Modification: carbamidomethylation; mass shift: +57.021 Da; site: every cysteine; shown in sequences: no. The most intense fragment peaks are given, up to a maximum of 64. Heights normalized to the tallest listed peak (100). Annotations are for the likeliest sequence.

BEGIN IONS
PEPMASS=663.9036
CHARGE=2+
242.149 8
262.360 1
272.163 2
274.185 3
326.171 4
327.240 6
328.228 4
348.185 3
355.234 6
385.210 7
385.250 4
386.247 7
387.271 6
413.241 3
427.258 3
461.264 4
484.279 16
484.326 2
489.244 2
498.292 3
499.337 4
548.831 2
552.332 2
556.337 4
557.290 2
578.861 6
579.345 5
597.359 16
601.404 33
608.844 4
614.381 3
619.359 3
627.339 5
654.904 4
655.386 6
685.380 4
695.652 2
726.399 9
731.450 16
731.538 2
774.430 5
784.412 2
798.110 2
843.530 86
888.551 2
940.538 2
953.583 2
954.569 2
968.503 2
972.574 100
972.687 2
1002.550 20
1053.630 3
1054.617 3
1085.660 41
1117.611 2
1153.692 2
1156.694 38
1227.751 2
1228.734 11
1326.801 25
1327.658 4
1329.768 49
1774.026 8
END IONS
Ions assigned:
274.185: y2
387.271: y3
601.404: y4
843.530: y6
972.574: y7
1085.660: y8
1156.694: y9
578.861: y9^2
1227.751: y10
242.149: b3
355.234: b4
484.279: b5
597.359: b6
726.399: b7
940.538: b8
1053.630: b9
954.569: y7-H2O
579.345: b6-H2O
327.240: a4
654.904: parent-H2O^2
655.386: parent-NH3^2
1326.801: parent
385.210: internal AALE
427.258: internal ALEI
556.337: internal EK(+86.04)LV
Best hit: VAALEIEK(+86.04)LVR
Assignment confidence: highly likely
Mods: hydroxyisobutyrylation on K8; Chemical formula: C60H107N15O18; Calculated mass: 1325.7919 Da; Mass error: +0.6 ppm; Share of listed intensity explained: 69%; Observed mass: 1325.793 Da; Order not shown by the fragments: V10-R11

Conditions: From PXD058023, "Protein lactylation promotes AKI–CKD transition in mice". The sample was sourced from Mus musculus. Conditions of this sample: material: kidney. The digestion used trypsin. Instrument | timsTOF Pro. The software merged each recognised isotope cluster into one peak at charge 1.